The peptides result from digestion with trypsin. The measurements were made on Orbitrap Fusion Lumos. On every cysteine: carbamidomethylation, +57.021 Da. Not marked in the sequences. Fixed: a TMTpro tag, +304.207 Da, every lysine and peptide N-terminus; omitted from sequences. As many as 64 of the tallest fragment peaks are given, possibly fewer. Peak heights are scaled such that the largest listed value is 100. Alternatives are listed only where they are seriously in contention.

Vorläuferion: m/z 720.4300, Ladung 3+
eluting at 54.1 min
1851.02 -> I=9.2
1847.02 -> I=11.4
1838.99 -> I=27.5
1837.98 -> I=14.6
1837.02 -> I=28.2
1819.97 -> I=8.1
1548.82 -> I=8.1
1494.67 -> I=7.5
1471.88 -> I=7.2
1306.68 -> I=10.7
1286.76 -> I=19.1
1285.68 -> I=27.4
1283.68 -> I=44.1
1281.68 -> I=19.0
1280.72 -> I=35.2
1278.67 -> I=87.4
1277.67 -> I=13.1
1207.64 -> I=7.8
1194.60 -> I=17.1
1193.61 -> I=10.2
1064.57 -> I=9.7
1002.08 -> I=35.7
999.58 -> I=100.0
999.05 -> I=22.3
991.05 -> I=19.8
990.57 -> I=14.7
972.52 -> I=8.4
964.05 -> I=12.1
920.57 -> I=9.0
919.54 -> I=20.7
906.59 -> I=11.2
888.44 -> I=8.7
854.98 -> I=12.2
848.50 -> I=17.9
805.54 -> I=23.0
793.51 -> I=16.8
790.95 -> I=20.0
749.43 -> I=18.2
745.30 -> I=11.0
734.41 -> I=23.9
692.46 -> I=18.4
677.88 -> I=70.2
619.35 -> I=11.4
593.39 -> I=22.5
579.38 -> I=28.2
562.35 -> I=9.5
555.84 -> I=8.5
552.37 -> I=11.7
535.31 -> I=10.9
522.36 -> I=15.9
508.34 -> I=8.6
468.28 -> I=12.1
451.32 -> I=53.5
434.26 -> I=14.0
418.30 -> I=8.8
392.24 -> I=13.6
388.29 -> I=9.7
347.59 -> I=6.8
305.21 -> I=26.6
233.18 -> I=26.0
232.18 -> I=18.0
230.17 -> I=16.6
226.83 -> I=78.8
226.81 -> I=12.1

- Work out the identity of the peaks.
  b7²⁺: 677.88
y1: 451.32
y2: 579.38
tag ion: 305.21
b8²⁺: 734.41
y4: 805.54
b9²⁺: 790.95
y3: 692.46
b1: 392.24
b10²⁺: 854.98
y2-NH3: 562.35
y5: 920.57
b5²⁺: 555.84

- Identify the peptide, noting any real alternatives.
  {"SAQSKEDLIQK": 0.99}
Probably mixed in: ETITVAAK [z=2] - y2 522.36, y3 593.39, b4 749.43, y5 793.51, b5 848.50, y6 906.59, b6 919.54, b7 990.57